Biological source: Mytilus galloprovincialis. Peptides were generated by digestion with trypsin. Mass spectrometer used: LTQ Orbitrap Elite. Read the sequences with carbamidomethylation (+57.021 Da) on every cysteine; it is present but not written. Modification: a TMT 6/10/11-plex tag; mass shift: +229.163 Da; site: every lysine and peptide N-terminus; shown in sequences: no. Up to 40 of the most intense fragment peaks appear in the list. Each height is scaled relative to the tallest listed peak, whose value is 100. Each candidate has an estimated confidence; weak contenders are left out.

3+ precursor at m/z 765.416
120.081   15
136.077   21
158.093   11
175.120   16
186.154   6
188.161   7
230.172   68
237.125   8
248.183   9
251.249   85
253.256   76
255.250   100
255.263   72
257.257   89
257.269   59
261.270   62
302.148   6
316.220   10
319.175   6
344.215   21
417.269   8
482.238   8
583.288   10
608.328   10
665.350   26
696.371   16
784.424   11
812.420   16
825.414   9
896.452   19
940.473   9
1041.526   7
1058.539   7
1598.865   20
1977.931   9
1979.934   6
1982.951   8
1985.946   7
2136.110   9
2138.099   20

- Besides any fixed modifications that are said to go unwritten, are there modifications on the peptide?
  Nope.

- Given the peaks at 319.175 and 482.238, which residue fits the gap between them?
  That is a gap of 163.063, so it matches tyrosine (Y) (residue mass 163.063).

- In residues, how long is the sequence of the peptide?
  The peptide is 16 residues long.

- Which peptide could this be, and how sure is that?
  1. NTYGFQTKAELTYSGR: near certain

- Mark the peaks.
  120.08 = F immonium, 136.08 = Y immonium, 158.09 = y1-NH3, 175.12 = y1, 230.17 = cleaved tag, 302.15 = y3-NH3, 316.22 = a1, 319.18 = y3, 344.22 = b1, 417.27 = a2, 482.24 = y4, 583.29 = y5, 608.33 = b3, 665.35 = b4, 696.37 = y6, 784.42 = a5, 812.42 = b5, 825.41 = y7, 896.45 = y8, 940.47 = b6, 1041.53 = b7, 1598.87 = b10

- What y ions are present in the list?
  y1, y3, y4, y5, y6, y7 and y8.